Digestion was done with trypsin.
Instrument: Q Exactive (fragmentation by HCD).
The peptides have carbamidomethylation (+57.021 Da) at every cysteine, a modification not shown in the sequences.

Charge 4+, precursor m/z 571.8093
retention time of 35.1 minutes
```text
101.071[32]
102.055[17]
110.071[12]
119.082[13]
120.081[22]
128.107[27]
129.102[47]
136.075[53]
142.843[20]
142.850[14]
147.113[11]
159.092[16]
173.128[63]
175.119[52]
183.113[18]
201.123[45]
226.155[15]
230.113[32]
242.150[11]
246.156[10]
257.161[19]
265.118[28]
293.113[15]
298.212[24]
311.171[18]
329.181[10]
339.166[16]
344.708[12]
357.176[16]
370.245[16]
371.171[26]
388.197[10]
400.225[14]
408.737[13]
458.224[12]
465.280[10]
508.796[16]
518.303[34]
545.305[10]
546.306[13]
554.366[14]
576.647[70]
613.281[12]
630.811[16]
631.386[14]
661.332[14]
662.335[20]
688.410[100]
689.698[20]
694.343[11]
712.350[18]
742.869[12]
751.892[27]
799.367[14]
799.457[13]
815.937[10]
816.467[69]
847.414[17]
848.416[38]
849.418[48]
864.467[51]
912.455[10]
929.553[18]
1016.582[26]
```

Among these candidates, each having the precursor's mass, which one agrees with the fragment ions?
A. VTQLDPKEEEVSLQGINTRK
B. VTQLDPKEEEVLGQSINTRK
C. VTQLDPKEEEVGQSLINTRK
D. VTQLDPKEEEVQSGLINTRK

VTQLDPKEEEVSLQGINTRK, listed as A.

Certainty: almost certain, 99%
What each peak is: [(101.071, "imm. Q"), (102.055, "imm. E"), (129.102, "y1-18"), (147.113, "y1"), (173.128, "a2"), (183.113, "b2-18"), (201.123, "b2"), (226.155, "PK internal"), (230.113, "TQ internal"), (242.150, "QL internal"), (311.171, "b3-18"), (329.181, "b3"), (344.708, "y6^2"), (357.176, "QLD internal"), (400.225, "y7-17^2"), (408.737, "y7^2"), (458.224, "TQLD internal"), (465.280, "y8^2"), (508.796, "y9^2"), (518.303, "y4"), (576.647, "y15^3"), (613.281, "PKEEE internal"), (631.386, "y5"), (688.410, "y6"), (712.350, "PKEEEV internal"), (751.892, "y13^2"), (815.937, "y14^2"), (816.467, "y7"), (864.467, "y15^2"), (929.553, "y8"), (1016.582, "y9")]